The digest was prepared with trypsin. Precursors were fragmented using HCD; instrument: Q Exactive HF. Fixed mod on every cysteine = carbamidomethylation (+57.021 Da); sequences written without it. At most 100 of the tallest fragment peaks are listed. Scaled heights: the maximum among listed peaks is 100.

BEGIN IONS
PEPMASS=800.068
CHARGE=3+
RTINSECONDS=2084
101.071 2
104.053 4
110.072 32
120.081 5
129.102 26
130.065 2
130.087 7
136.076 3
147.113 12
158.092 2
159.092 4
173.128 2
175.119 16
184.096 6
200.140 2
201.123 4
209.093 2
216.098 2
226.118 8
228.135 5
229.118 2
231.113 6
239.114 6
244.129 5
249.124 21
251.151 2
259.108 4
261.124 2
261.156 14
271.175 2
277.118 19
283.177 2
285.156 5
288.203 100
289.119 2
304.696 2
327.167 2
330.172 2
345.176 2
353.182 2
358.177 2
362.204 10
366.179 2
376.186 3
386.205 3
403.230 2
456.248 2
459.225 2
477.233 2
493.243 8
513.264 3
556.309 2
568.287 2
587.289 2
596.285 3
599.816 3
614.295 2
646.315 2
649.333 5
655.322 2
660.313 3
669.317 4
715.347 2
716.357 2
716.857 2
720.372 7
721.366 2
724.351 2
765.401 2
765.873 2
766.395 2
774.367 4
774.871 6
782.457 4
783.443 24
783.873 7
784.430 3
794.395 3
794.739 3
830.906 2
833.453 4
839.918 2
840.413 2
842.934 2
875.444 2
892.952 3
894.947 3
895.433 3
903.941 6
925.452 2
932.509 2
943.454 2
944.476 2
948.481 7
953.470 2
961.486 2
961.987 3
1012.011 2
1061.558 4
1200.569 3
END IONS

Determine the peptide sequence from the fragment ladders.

Precursor at m/z 800.068 and 3+, hence neutral mass 2397.182 Da.

Series: y; read from: C-terminus; start: water plus a proton (19.018):
y1 147.113: +128.095 = K
y2 261.156: +114.043 = N
y3 362.204: +101.048 = T
y4 493.243: +131.039 = M
y? 649.333: +156.090 = a mass that would fit R, or G + V
y? 720.372: +71.039 = A
y? 833.453: +113.081 = L/I
y? 948.481: +115.028 = D
y? 1061.558: +113.077 = L/I
Step from the final y ion to the whole peptide (MH+): 1336.63 = residues left unassigned

In the b series, reading runs from the N-terminus and begins at a proton (1.007):
b2 277.118: +276.111 = a mass that would fit E + F
b3 376.186: +99.068 = V
b4 477.233: +101.047 = T
b5 614.295: +137.062 = H
b6 715.347: +101.052 = T
b? 943.454: +228.107 = a mass that would fit D + L/I, or E + V, or M + P
b? 1200.569: +257.115 = a mass that would fit A + W, or E + Q

Joining the ladders at b 1200.569 and y 1061.558: 137.07 = H

Combined: <gap 276.111>VTHT<gap 228.107><gap 257.115>HLDLA<gap 156.090>MTNK. These steps give only the mass of each gap. Mass does not tell L from I, so L stands for either.

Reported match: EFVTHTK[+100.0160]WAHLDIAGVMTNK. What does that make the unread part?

276.111 Da is EF, whose residues add up to 276.111.
228.107 Da is K[+100.0160], whose residues add up to 228.111.
257.115 Da is WA, whose residues add up to 257.116.
156.090 Da is GV, whose residues add up to 156.090.
Calculated mass 2397.179 Da; observed 2397.182 Da.

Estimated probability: 0.99
What each peak is: 110.07 [imm H] | 129.10 [y1-18] | 249.12 [a2] | 277.12 [b2] | 261.16 [y2] | 147.11 [y1] | 362.20 [y3] | 493.24 [y4] | 130.09 [y1-17] | 720.37 [y7] | 948.48 [y9] | 903.94 [b15^2] | 774.87 [b12-17^2] | 239.11 [internal-TH] | 228.14 [internal-AGV] | 120.08 [imm F] | 244.13 [y2-17] | 649.33 [y6] | 201.12 [internal-VT] | 1061.56 [y10] | 669.32 [b10^2] | 104.05 [imm M] | 159.09 [imm W] | 259.11 [b2-18] | 833.45 [y8] | 774.37 [b12-18^2] | 1200.57 [b9] | 596.29 [b5-18] | 376.19 [b3] | 794.40 [p-17^3] | 894.95 [b15-18^2] | 895.43 [b15-17^2] | 660.31 [b10-18^2] | 961.99 [y16^2 isotope] | 892.95 [y15^2] | 599.82 [y11^2] | 840.41 [b13^2 isotope] | 345.18 [y3-17] | 358.18 [b6^2] | 953.47 [b16^2] | 216.10 [internal-TN] | 944.48 [b16-18^2] | 1012.01 [y17^2] | 229.12 [internal-LD] | 366.18 [internal-HLD] | 716.86 [b11-18^2] | 173.13 [internal-VT-28] | 459.23 [b4-18] | 830.91 [b13-18^2] | 715.35 [b6] | 839.92 [b13^2] | 925.45 [b7-18] | 251.15 [internal-HL] | 943.45 [b7] | 875.44 [b14^2] | 961.49 [y16^2] | 614.30 [b5] | 477.23 [b4]